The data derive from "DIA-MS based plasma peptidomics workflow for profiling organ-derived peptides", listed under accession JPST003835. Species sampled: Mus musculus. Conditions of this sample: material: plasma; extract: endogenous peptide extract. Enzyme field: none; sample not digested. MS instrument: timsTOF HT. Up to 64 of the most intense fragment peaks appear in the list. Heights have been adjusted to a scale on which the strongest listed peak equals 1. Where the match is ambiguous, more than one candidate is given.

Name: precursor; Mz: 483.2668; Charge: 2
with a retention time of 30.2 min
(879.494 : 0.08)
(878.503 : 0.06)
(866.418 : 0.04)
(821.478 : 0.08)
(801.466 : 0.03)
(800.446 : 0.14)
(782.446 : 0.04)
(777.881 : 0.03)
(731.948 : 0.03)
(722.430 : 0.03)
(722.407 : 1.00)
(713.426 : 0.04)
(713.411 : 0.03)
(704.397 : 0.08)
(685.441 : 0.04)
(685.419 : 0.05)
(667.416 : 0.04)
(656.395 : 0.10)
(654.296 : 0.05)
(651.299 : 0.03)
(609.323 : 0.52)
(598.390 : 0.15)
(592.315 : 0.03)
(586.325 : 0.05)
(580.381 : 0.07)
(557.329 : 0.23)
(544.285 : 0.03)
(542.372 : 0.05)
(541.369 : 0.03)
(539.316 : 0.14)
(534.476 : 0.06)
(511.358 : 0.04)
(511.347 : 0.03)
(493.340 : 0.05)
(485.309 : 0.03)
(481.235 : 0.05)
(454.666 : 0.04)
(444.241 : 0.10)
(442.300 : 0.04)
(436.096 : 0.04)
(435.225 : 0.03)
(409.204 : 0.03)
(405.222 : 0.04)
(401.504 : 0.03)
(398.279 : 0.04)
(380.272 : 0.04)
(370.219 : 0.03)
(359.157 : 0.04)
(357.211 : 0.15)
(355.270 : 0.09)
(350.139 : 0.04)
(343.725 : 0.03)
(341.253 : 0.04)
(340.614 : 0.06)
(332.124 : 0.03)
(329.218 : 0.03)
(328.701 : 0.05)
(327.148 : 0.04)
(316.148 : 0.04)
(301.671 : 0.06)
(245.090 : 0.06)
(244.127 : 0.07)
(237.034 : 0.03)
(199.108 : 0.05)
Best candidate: SGVLKISDF, probability 0.99
Explained intensity: 57% | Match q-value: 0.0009 | Organism: Mus musculus | Order not shown by the fragments: none
Ion assignments:
(879.494 : 0.08) "?"
(878.503 : 0.06) "y8"
(866.418 : 0.04) "?"
(821.478 : 0.08) "y7"
(801.466 : 0.03) "?"
(800.446 : 0.14) "b8"
(782.446 : 0.04) "b8-H2O"
(777.881 : 0.03) "?"
(731.948 : 0.03) "?"
(722.430 : 0.03) "?"
(722.407 : 1.00) "y6"
(713.426 : 0.04) "?"
(713.411 : 0.03) "?"
(704.397 : 0.08) "y6-H2O"
(685.441 : 0.04) "?"
(685.419 : 0.05) "b7"
(667.416 : 0.04) "b7-H2O"
(656.395 : 0.10) "?"
(654.296 : 0.05) "?"
(651.299 : 0.03) "?"
(609.323 : 0.52) "y5"
(598.390 : 0.15) "b6"
(592.315 : 0.03) "?"
(586.325 : 0.05) "?"
(580.381 : 0.07) "b6-H2O"
(557.329 : 0.23) "?"
(544.285 : 0.03) "?"
(542.372 : 0.05) "?"
(541.369 : 0.03) "?"
(539.316 : 0.14) "?"
(534.476 : 0.06) "?"
(511.358 : 0.04) "?"
(511.347 : 0.03) "?"
(493.340 : 0.05) "?"
(485.309 : 0.03) "b5"
(481.235 : 0.05) "y4"
(454.666 : 0.04) "?"
(444.241 : 0.10) "?"
(442.300 : 0.04) "LKIS internal"
(436.096 : 0.04) "?"
(435.225 : 0.03) "?"
(409.204 : 0.03) "?"
(405.222 : 0.04) "?"
(401.504 : 0.03) "?"
(398.279 : 0.04) "GVLK internal"
(380.272 : 0.04) "?"
(370.219 : 0.03) "?"
(359.157 : 0.04) "?"
(357.211 : 0.15) "b4"
(355.270 : 0.09) "LKI internal"
(350.139 : 0.04) "y3-H2O"
(343.725 : 0.03) "?"
(341.253 : 0.04) "VLK internal"
(340.614 : 0.06) "?"
(332.124 : 0.03) "?"
(329.218 : 0.03) "a4"
(328.701 : 0.05) "?"
(327.148 : 0.04) "?"
(316.148 : 0.04) "ISD internal"
(301.671 : 0.06) "?"
(245.090 : 0.06) "?"
(244.127 : 0.07) "b3"
(237.034 : 0.03) "?"
(199.108 : 0.05) "?"